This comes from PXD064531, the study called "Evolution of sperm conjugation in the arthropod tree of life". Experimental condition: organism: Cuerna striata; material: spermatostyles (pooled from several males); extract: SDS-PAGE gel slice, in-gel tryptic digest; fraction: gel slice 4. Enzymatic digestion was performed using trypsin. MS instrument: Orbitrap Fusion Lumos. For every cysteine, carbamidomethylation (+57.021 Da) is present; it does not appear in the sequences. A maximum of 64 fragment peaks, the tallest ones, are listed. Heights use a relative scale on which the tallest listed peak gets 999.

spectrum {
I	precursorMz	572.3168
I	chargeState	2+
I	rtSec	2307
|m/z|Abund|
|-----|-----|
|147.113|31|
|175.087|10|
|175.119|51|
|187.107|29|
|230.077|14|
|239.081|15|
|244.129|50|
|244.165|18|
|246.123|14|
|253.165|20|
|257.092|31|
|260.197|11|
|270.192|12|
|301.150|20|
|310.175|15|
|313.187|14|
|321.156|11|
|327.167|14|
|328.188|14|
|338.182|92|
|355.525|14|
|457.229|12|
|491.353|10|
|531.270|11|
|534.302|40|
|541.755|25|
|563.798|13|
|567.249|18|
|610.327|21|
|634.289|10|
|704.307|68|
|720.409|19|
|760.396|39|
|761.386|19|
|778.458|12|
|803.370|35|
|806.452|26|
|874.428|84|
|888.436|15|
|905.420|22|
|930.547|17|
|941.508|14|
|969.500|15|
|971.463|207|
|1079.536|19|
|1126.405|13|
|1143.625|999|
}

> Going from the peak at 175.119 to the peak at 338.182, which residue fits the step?
Spacing 163.063 -> tyrosine (Y), residue mass 163.063.

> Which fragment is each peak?
m/z 175.119: y1
m/z 253.165: b2-17
m/z 270.192: b2
m/z 321.156: y2-17
m/z 338.182: y2
m/z 534.302: y4
m/z 563.798: parent-17^2+
m/z 610.327: b5
m/z 760.396: y6
m/z 778.458: a7
m/z 806.452: b7
m/z 1143.625: parent

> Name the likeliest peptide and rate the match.
IRNPEPVYR
Confidence: 0.99